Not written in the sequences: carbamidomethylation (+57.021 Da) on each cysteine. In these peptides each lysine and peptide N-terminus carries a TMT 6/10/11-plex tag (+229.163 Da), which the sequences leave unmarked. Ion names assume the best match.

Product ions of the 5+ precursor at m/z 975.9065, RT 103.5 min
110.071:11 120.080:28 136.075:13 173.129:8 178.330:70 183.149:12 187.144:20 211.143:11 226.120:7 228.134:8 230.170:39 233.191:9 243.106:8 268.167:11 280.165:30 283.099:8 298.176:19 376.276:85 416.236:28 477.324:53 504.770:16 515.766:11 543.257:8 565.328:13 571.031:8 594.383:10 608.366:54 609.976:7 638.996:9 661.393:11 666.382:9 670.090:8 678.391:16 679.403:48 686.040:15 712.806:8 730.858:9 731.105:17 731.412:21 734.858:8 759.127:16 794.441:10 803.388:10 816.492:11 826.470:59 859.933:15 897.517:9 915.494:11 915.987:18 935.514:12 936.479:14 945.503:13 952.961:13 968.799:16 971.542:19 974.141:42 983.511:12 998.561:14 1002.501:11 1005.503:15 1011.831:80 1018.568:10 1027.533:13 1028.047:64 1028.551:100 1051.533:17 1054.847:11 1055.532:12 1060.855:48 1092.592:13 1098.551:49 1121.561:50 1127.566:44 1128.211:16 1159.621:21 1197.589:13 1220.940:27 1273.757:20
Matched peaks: y1 +K 376.28, y2 +T 477.32, y3 +M 608.37, y4 +A 679.40, y5 +F 826.47, y6 +A 897.52, y7 +T 998.56, b2 +AN[Deamidated] 416.24, b8^2 515.77, b11^2 +FYQ 734.86, b12^2 +H 803.39, b13^2 +L 859.93, b15^2 +AD 952.96, b22^3 974.14, b23^3 +I 1011.83, b24^3 +F 1060.86, b25^3 +L 1098.55, b26^3 +S 1127.57, y4-H2O 661.39, PL-CO internal 183.15, PL internal 211.14, NI internal 228.13, LSP-H2O internal 280.17, LSP internal 298.18, imm H 110.07, imm F 120.08, imm Y 136.08, cleaved tag 230.17
Possible peptides: {"AN[Deamidated]SHFATAFYQHLADSKNNNDNIFLSPLSISTAFAMTK": 0.95}
Mods: deamidation on N2; Elemental formula: C211[13C]12H339N52[15N]3O65S; Error: +0.3 ppm; Explained intensity: 49%; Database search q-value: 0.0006; Protein match: Antithrombin-III (SERPINC1, P41361); Residues the ladder does not order: A1-N2, S3-A8, F9-Q11, A14-D15, S16-N22, P27-S31

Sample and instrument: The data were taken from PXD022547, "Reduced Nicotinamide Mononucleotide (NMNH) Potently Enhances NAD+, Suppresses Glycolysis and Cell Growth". organism=Homo sapiens. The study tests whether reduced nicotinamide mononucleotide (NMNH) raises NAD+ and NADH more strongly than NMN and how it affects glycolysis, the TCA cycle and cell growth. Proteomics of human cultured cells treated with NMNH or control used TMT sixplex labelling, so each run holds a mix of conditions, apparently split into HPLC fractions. Recorded for this sample: material: cultured cells. Digestion: trypsin. MS instrument: Orbitrap Fusion Lumos | fragmentation: HCD.